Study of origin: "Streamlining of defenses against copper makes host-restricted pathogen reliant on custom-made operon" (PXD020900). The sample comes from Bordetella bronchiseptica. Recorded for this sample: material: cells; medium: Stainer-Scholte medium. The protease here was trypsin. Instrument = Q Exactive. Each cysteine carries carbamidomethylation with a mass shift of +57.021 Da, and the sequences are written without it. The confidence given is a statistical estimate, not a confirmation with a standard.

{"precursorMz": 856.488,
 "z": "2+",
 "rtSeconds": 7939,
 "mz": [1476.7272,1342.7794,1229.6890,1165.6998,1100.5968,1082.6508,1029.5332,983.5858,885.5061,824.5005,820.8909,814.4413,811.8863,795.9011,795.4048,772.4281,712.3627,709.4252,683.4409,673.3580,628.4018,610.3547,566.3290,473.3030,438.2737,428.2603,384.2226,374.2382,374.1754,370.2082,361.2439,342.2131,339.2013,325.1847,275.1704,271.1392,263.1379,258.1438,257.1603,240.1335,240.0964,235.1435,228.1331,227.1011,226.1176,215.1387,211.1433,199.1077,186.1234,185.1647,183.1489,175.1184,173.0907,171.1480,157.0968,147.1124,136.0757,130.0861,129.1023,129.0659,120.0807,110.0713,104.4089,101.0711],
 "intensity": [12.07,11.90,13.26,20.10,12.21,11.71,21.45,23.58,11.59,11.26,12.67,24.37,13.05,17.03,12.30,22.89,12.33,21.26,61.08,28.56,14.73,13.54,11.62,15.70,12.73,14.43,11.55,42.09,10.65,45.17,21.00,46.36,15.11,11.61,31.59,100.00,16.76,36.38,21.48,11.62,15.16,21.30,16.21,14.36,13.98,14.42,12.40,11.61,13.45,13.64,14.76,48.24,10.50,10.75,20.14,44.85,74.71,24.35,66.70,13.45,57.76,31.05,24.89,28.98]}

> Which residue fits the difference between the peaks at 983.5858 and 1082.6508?
For a gap of 99.0650, the match is valine (V), with residue mass 99.0684.

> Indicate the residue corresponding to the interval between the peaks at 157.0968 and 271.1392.
For a gap of 114.0424, the match is asparagine (N), with residue mass 114.0429.

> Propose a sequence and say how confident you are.
VGNVIM(+15.99)VGKDPLVVQK [firm]

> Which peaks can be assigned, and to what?
  101.0711 Imm-Q
  129.1023 a2
  130.0861 y1-NH3
  147.1124 y1
  157.0968 b2
  257.1603 y2-H2O
  258.1438 y2-NH3
  271.1392 b3
  275.1704 y2
  342.2131 a4
  370.2082 b4
  374.2382 y3
  384.2226 int GNVI
  473.3030 y4
  566.3290 b6-CH4SO
  683.4409 y6
  712.3627 b7-NH3
  983.5858 y9
  1029.5332 b10
  1082.6508 y10
  1229.6890 y11
  1342.7794 y12

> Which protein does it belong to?
Elongation factor P (efp, Q7WLA9), residues 9 to 24.

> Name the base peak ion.
For m/z 271.1392, the assignment is b3: the first 3 residues (VGN), charge 1+.

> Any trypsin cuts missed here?
Yes, 1: after K9.

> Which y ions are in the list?
y1, y2, y3, y4, y6, y9, y10, y11 and y12.